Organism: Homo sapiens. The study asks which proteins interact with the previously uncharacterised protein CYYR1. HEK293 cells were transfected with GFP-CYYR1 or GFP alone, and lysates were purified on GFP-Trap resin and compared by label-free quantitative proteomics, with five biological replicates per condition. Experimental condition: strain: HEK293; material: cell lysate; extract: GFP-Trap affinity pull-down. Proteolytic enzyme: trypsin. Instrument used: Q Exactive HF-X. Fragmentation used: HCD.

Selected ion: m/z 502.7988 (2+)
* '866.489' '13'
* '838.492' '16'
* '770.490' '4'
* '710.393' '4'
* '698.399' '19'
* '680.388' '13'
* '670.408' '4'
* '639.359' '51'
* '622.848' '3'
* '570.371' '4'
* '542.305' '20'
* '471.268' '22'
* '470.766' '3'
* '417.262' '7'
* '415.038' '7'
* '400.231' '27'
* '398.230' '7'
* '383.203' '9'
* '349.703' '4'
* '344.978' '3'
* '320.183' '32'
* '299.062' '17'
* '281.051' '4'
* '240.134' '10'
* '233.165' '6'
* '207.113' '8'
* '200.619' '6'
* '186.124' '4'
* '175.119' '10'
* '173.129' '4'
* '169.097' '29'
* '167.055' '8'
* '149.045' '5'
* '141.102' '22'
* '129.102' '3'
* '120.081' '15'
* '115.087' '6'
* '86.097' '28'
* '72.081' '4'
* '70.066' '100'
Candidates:
1. SFSLGPLRK [0.90]
Elemental formula: C46H77N13O12; Bonds covered: 2 of 8; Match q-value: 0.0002; Source protein: Interferon-induced protein with tetratricopeptide repeats 5 (IFIT5, Q13325); Protein positions: 198-206; Taxon: Homo sapiens; Order not shown by the fragments: S1-F2, S3-L4, G5-K9
Matched peaks:
* '866.489' '13' n/a
* '838.492' '16' n/a
* '770.490' '4' y7
* '710.393' '4' n/a
* '698.399' '19' n/a
* '680.388' '13' n/a
* '670.408' '4' n/a
* '639.359' '51' n/a
* '622.848' '3' n/a
* '570.371' '4' y5
* '542.305' '20' n/a
* '471.268' '22' n/a
* '470.766' '3' n/a
* '417.262' '7' n/a
* '415.038' '7' n/a
* '400.231' '27' n/a
* '398.230' '7' n/a
* '383.203' '9' n/a
* '349.703' '4' n/a
* '344.978' '3' n/a
* '320.183' '32' n/a
* '299.062' '17' n/a
* '281.051' '4' n/a
* '240.134' '10' n/a
* '233.165' '6' n/a
* '207.113' '8' a2
* '200.619' '6' n/a
* '186.124' '4' n/a
* '175.119' '10' n/a
* '173.129' '4' n/a
* '169.097' '29' n/a
* '167.055' '8' n/a
* '149.045' '5' n/a
* '141.102' '22' n/a
* '129.102' '3' y1-H2O
* '120.081' '15' imm. F
* '115.087' '6' n/a
* '86.097' '28' imm. L/I
* '72.081' '4' n/a
* '70.066' '100' imm. P
Probably co-isolated: LFRPPSPAPAAPGAR, 3+, precursor 502.28. Ions: y1 175.119, y4 400.231, b3 417.262, y5 471.268, y6 542.305, y7 639.359, b6 698.399, y8 710.393, b8 866.489